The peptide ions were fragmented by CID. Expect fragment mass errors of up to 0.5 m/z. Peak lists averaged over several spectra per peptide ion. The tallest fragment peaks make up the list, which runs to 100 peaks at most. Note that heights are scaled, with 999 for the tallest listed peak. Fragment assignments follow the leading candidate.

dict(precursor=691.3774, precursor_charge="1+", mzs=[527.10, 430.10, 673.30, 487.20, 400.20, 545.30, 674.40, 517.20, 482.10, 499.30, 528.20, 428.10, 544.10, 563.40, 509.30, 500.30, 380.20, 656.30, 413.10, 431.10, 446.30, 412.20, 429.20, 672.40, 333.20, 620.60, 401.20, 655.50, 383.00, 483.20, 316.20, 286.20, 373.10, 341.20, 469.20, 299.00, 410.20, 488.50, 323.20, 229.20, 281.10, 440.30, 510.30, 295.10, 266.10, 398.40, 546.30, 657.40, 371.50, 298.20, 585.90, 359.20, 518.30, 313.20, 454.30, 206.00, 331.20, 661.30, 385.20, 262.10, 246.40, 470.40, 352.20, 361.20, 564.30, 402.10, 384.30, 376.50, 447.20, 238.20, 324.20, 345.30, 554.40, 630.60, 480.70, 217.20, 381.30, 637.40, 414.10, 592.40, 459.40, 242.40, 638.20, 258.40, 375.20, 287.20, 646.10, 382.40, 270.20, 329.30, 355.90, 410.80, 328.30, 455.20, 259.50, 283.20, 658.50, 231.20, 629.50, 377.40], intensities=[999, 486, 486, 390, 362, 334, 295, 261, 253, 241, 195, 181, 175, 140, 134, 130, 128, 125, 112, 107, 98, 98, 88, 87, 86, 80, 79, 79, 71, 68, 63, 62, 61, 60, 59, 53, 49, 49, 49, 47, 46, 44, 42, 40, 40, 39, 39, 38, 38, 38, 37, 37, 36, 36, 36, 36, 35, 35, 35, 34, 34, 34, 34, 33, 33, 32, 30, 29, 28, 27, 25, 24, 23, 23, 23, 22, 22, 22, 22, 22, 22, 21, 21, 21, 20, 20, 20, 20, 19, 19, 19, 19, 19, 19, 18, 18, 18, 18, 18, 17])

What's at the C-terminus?
Residue: lysine (K).

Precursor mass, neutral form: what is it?
690.370 Da [(m/z − 1.00728) × 1].

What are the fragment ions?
{"333.20": "y3 +SVK", "430.10": "y4 +P", "487.20": "y5 +G", "446.30": "b5", "545.30": "b6 +V", "412.20": "y4-H2O", "428.10": "b5-H2O", "527.10": "b6-H2O", "517.20": "a6", "673.30": "p-H2O", "431.10": "y4 M+1", "447.20": "b5 M+1", "528.20": "b6-H2O M+1", "546.30": "b6 M+1"}

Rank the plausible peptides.
FGGPSVK
Confidence: very high, 99%

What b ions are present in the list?
b5 and b6.